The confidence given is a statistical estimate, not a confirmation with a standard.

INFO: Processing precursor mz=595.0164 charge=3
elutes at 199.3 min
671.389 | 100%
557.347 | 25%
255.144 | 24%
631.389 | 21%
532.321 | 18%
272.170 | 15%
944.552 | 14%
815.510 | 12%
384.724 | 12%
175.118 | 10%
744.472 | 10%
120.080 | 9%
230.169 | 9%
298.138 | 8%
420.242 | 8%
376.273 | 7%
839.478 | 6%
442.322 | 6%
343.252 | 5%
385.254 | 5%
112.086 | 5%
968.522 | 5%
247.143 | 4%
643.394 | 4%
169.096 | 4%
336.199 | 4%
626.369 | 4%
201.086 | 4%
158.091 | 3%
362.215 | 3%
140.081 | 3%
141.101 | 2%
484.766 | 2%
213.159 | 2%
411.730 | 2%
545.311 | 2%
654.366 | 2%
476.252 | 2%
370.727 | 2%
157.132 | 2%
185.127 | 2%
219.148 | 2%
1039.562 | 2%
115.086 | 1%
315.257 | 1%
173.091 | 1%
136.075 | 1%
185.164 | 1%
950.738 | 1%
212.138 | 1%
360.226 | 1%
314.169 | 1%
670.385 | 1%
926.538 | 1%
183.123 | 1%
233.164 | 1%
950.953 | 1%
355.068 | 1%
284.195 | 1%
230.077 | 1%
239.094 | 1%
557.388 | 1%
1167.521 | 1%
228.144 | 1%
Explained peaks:
175.118	y_1 +R
272.170	y_2 +P
385.254	y_3 +L
532.321	y_4 +F
631.389	y_5 +V
744.472	y_6 +L
815.510	y_7 +A
944.552	y_8 +E
343.252	b_1 +(tmt)-L
442.322	b_2 +V
557.347	b_3 +D
671.389	b_4 +N
839.478	b_6 +PA
968.522	b_7 +E
1039.562	b_8 +A
158.091	y_1-NH3
255.144	y_2-NH3
926.538	y_8-H2O
654.366	b_4-NH3
315.257	a_1
643.394	a_4
141.101	internal-PA-CO
157.132	internal-AL-CO
169.096	internal-PA
173.091	internal-AE-CO
185.127	internal-AL
185.164	internal-LV-CO
201.086	internal-AE
213.159	internal-LV
219.148	internal-VF-CO
230.077	internal-DN
247.143	internal-VF
284.195	internal-ALV
298.138	internal-PAE
314.169	internal-EAL
360.226	internal-LVF
112.086	Imm-R-NH3
120.080	Imm-F
230.169	cleaved tag
Call: (tmt)-LVDNPAEALVFLPR
Posterior probability: 99%
Alternatives: none
Modifications: a TMT 6/10/11-plex tag on the N-terminus
Mass error: +1.7 ppm
Cleavages seen: 12 of 13
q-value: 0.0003
Observed mass: 1782.027 Da
Residues whose order the peaks leave open: P5-A6

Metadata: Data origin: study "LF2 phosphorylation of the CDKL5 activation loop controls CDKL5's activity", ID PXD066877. In terms of species, the sample is from Chlamydomonas reinhardtii. Sample conditions: method: TMT 6-plex, Q Exactive Plus. Digestion enzyme: trypsin. The fragments were produced by HCD.